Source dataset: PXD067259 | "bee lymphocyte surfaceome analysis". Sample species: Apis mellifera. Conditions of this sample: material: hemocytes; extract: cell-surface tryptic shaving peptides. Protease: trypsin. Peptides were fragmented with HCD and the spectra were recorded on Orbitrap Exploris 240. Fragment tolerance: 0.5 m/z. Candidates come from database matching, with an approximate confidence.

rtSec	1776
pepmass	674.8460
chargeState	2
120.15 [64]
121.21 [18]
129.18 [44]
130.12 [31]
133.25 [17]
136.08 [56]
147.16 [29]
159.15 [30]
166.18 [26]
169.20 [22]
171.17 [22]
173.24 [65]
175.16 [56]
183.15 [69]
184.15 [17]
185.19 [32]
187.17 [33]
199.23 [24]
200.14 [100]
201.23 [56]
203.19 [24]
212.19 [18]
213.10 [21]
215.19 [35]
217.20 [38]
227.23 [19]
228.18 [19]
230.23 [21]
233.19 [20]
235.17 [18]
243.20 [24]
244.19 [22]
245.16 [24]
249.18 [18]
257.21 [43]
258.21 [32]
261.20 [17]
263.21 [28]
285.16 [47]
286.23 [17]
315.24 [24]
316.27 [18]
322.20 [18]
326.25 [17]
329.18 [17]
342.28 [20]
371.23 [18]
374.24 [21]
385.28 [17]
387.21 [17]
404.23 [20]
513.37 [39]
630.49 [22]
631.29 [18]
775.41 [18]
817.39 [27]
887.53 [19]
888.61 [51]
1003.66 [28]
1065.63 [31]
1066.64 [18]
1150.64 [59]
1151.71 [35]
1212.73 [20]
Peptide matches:
  AQFDAGELITQR - 75%
  anything else - 25%
Neutral mass: 1347.677 Da
Assigned peaks: y1 at 175.16, y3 at 404.23, y5 at 630.49, y8 at 887.53, b2 at 200.14, y2-18 at 285.16, y3-17 at 387.21, b2-17 at 183.15, b3-18 at 329.18, immonium F at 120.15